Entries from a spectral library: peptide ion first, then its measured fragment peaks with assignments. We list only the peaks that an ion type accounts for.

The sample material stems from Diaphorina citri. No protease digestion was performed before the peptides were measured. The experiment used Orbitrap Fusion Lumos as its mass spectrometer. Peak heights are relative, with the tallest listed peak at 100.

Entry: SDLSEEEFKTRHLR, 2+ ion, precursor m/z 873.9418
110.0710 12 immonium H
157.1087 7 y1-H2O
158.0924 3 y1-NH3
175.1186 58 y1
203.0660 13 b2
217.0817 5 internal-SE
288.2003 10 y2
298.1407 3 b3-H2O
316.1519 9 b3
385.1734 6 b4-H2O
403.1826 3 b4
425.2615 23 y3
475.1681 3 internal-SEEE
479.2908 20 y7^2
543.8132 18 y8^2
564.3373 6 y4-NH3
608.3316 15 y9^2
665.3860 11 y5-NH3
707.8528 9 y11-NH3^2
716.3622 10 y11^2
763.9077 7 y12-H2O^2
764.4011 26 y12-NH3^2
772.9101 100 y12^2
793.4835 8 y6-NH3
864.9406 21 precursor-H2O^2
865.4316 72 precursor-NH3^2
940.5504 12 y7-NH3
1198.6377 5 y9-NH3
1199.6316 6 y9-NH3+i
1322.6367 5 b11
1414.7205 3 y11-NH3
1572.7778 7 b13
Match probability: 99%

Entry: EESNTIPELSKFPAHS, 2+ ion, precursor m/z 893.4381
110.0715 15 immonium H
169.0969 6 internal-PA
202.0824 10 internal-SN
216.0995 5 internal-NT
225.0993 6 y2-H2O
227.1021 10 internal-PE
231.0990 5 a2
241.0830 6 b2-H2O
243.1086 17 y2
259.0913 7 b2
285.1192 15 internal-SNT-H2O
303.1295 13 internal-SNT
328.1141 6 b3-H2O
393.1922 6 y4-H2O
411.1985 37 y4
442.1615 5 b4-H2O
543.2057 41 b5-H2O
555.3147 11 internal-PELSK
556.7886 7 y10^2
558.2676 21 y5
561.2148 18 b5
656.2864 10 b6-H2O
686.3649 8 y6
702.3831 31 internal-PELSKF
773.4002 10 y7
886.4856 8 y8
1094.5697 10 y10-H2O
1095.5757 11 y10-H2O+i
1112.5751 100 y10
1225.6426 6 y11
Match probability: 99%

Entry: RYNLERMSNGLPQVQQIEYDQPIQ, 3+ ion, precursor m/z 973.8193
101.0709 12 immonium Q
130.0496 41 y1-NH3
136.0754 19 immonium Y
147.0762 81 y1
183.1489 59 internal-LP-CO
211.1437 38 internal-LP
226.1181 13 internal-PQ
243.1344 6 y2-NH3
244.0933 8 internal-DQ
260.1597 19 y2
325.1862 7 internal-PQV
339.2024 8 y3-H2O
357.2125 70 y3
407.1565 6 internal-YDQ
611.2914 22 b10^2
667.8340 55 b11^2
676.3433 7 b5
780.3905 26 b13^2
829.9242 24 b14^2
893.9547 28 b15^2
957.9852 33 b16^2
1014.5211 12 b17^2
1079.0497 32 b18^2
1079.5472 46 b18^2+i
1209.5865 15 b20-NH3^2
1218.0972 100 b20^2
1273.6221 10 b21-NH3^2
1282.1234 41 b21^2
1317.6416 7 b11-NH3
Match probability: 99%

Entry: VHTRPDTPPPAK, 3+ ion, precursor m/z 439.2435
110.0715 50 immonium H
129.1025 100 y1-H2O
130.0865 45 y1-NH3
147.1131 56 y1
209.1407 16 a2
237.1352 43 b2
297.1938 12 y3-H2O
315.2028 15 y3
404.2096 52 b7^2
406.2197 48 y11^3
412.2580 29 y4
443.7307 20 b8-H2O^2
452.7357 33 b8^2
470.2388 17 internal-TRPD
501.2620 15 b9^2
509.3107 18 y5
540.2966 53 y10^2
608.8268 23 y11^2
610.3575 11 y6
789.4018 18 b7-H2O
807.4163 14 b7
Match probability: 99%

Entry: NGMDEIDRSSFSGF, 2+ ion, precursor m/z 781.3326
102.0548 30 immonium E
104.0528 42 immonium M
120.0806 100 immonium F
166.0858 64 y1
172.0713 58 b2
223.1074 52 y2
303.1107 45 b3
310.1372 23 y3
787.3654 22 y7
902.3965 55 y8
1015.4933 63 y9
1105.4493 22 b10
1144.5292 43 y10
1252.5269 26 b11
1259.5531 85 y11
Match probability: 99%

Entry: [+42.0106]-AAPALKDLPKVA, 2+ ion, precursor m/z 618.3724
141.1021 15 internal-AP-CO
169.0970 36 internal-AP
185.0919 29 b2
189.1230 34 y2
226.1546 74 internal-PK
240.1334 10 internal-APA
282.1443 29 b3
282.1810 17 internal-PAL
317.2177 9 y3
325.2235 16 internal-PKV
339.2377 6 internal-LPK
353.1801 40 b4
410.2729 7 internal-PALK
414.2705 36 y4
466.2641 11 b5
517.3235 23 y10-H2O^2
525.3021 13 internal-PALKD
526.3283 100 y10^2
527.3552 13 y5
553.3330 9 y11-NH3^2
561.8486 20 y11^2
564.8416 23 b11-H2O^2
573.8475 55 b11^2
638.3871 57 internal-PALKDL
642.3819 11 y6
709.3928 52 b7
770.4759 22 y7
822.4718 71 b8
883.5616 16 y8
954.6002 17 y9
1047.6207 18 b10
1051.6494 44 y10
Match probability: 99%